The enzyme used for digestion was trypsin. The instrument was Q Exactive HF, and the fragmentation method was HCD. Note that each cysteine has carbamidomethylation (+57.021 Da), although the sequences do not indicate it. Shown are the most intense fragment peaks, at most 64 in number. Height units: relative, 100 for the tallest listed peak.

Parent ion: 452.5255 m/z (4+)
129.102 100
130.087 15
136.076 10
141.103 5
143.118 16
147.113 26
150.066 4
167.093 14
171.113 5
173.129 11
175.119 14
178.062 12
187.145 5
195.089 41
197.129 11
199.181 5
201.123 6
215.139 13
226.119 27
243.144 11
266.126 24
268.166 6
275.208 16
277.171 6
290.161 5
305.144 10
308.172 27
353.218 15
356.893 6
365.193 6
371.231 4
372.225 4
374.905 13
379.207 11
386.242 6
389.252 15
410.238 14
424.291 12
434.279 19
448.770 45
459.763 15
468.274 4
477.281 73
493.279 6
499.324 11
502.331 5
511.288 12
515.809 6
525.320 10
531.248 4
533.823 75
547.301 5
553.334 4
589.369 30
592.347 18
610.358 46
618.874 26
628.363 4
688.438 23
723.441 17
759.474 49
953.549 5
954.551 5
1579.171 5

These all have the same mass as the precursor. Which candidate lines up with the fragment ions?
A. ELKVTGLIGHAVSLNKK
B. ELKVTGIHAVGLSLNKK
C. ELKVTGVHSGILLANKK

Chosen: A (ELKVTGLIGHAVSLNKK).

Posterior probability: 0.99
Peak assignments: 129.10 y(1)-H2O, 130.09 y(1)-NH3, 143.12 internal GL-CO, 147.11 y(1), 167.09 internal GH-CO, 171.11 internal GL, 173.13 internal VT-CO, 195.09 internal GH, 197.13 y(5)+++, 201.12 internal VT, 215.14 a(2), 243.14 internal NK, 266.13 internal GHA, 275.21 y(2), 277.17 b(5)-H2O++, 308.17 internal IGH, 353.22 b(3)-H2O, 365.19 internal GHAV, 371.23 b(3), 372.23 y(3)-NH3, 379.21 internal IGHA, 386.24 internal KVTG, 389.25 y(3), 448.77 y(8)++, 468.27 y(9)-H2O++, 477.28 y(9)++, 502.33 y(4), 515.81 b(10)-H2O++, 533.82 y(10)++, 553.33 b(5)-H2O, 589.37 y(5), 610.36 b(6)-H2O, 618.87 y(12)++, 628.36 b(6), 688.44 y(6), 723.44 b(7)-H2O, 759.47 y(7), 953.55 y(9), 954.55 y(9) M+1